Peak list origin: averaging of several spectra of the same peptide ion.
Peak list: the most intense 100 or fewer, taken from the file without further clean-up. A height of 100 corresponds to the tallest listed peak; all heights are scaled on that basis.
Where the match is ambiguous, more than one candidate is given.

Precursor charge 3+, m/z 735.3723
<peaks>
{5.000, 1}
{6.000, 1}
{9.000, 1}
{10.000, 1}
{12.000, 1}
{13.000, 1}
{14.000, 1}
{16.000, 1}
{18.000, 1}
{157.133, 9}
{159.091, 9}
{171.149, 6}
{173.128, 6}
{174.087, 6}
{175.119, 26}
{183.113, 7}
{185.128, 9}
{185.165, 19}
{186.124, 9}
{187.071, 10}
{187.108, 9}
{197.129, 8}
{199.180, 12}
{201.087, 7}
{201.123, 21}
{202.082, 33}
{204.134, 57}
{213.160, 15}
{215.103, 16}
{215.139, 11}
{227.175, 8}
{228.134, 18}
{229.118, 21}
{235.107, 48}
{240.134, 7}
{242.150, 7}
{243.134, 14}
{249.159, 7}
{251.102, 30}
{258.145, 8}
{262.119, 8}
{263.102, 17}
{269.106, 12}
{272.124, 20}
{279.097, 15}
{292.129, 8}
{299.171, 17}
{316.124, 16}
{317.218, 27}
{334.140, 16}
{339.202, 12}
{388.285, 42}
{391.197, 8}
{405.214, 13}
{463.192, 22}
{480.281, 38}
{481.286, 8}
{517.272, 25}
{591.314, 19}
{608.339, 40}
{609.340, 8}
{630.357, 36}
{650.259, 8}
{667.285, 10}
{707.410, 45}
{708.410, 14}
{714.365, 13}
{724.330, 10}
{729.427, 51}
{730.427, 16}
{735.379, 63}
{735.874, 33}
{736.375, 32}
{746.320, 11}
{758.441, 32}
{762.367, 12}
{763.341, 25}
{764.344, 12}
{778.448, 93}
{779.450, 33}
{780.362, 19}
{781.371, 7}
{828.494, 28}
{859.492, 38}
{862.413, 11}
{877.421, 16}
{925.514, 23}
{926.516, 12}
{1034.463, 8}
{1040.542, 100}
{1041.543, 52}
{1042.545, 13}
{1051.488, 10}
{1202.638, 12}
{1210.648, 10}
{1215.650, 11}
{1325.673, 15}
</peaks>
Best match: NSNFFGLVDGLN(+0.98)FAVQYLGK
Reliability: very high
Alternative assignments: n/a
Modified residues: deamidation on N12
Chemical formula: C103H150N24O30
Theoretical neutral mass: 2203.0950 Da
Matched intensity: 63%
Taxon: Escherichia coli
Order taken from the database: N1-S2, F5-G6, G19-K20
Assignments: 204.134 y2 +GK, 317.218 y3 +L, 480.281 y4 +Y, 608.339 y5 +Q, 707.410 y6 +V, 778.448 y7 +A, 925.514 y8 +F, 1040.542 y9 +N(+0.98), 1210.648 y11 +GL, 1325.673 y12 +D, 202.082 b2 +NS, 316.124 b3 +N, 463.192 b4 +F, 667.285 b6 +FG, 780.362 b7 +L, 1051.488 b10 +VDG, 186.124 y2-H2O, 187.108 y2-NH3, 591.314 y5-NH3, 650.259 b6-NH3, 763.341 b7-NH3, 862.413 b8-NH3, 1034.463 b10-NH3, 174.087 a2, 735.379 prec+++, 185.165 int. LV-CO, 201.123 int. LN(+0.98)-CO, 213.160 int. LV, 215.103 int. VD, 228.134 int. VQ, 229.118 int. LN(+0.98), 235.107 int. N(+0.98)F-CO, 262.119 int. NF, 263.102 int. N(+0.98)F, 272.124 int. VDG, 292.129 int. QY, 299.171 int. AVQ, 334.140 int. N(+0.98)FA, 391.197 int. VQY, 405.214 int. QYL, 481.286 y4 M+1, 609.340 y5 M+1, 708.410 y6 M+1, 764.344 b7-NH3 M+1, 779.450 y7 M+1, 781.371 b7 M+1, 926.516 y8 M+1, 1041.543 y9 M+1, 1042.545 y9 M+2

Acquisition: Source species: Escherichia coli. Precursor fragmentation: HCD.